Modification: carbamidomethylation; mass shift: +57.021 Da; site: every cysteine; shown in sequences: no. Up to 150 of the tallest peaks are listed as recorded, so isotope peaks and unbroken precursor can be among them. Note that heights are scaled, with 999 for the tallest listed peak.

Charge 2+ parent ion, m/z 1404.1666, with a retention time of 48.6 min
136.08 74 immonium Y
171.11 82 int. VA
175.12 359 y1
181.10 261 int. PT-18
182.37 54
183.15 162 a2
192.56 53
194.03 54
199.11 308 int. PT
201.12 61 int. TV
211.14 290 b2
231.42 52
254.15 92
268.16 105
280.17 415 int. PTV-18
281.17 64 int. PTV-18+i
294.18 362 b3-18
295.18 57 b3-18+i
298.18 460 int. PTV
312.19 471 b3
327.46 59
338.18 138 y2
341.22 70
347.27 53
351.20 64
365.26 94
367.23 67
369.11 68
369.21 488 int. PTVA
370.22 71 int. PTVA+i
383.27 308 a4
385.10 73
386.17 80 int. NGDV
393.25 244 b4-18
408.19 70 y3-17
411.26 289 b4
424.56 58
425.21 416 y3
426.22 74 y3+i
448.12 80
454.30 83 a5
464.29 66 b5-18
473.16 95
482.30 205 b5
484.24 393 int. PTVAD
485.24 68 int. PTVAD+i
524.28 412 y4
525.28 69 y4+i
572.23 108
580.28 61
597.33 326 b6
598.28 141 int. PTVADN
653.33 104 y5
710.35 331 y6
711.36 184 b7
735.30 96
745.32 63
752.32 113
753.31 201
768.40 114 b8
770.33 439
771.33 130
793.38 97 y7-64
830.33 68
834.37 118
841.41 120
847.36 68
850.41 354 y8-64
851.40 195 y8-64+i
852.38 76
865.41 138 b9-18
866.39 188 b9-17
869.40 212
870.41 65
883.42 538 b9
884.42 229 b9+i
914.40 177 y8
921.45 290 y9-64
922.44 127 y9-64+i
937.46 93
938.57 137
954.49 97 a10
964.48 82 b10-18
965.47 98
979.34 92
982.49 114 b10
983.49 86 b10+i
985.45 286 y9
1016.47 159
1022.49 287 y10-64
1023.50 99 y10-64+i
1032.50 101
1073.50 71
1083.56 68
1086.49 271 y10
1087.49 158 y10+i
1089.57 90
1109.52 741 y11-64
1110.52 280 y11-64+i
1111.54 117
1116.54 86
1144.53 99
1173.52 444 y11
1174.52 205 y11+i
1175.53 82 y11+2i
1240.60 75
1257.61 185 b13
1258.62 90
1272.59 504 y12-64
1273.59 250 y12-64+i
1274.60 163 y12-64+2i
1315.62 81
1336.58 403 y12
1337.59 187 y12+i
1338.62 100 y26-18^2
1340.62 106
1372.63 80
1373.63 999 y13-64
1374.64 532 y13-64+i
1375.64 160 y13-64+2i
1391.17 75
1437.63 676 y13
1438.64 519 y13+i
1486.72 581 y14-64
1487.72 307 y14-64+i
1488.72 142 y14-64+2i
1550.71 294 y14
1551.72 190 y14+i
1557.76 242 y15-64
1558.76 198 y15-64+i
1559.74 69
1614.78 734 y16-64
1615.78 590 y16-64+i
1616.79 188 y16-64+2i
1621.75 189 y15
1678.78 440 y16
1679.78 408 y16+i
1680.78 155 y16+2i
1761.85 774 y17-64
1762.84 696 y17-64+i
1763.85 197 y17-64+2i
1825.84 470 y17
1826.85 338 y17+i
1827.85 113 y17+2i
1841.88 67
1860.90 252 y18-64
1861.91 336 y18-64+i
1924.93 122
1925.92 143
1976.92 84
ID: IPTVADNGDVFGAITYSTAGM[Oxidation]GEVSYR
P(correct): 99%
Other possibilities: none in contention
Modified residues: oxidation on M21
Elemental formula: C122H187N31O43S
Theoretical neutral mass: 2806.3120 Da
Share of listed intensity explained: 83%
Observed mass: 2806.319 Da
Residues whose order the peaks leave open: I1-P2, G20-M21

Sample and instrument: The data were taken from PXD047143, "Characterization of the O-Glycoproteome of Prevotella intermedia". Species of origin: Prevotella intermedia ATCC 25611 = DSM 20706. Experimental condition: strain: ATCC 25611. Digestion of the proteins employed trypsin. Which instrument? Orbitrap Fusion Lumos.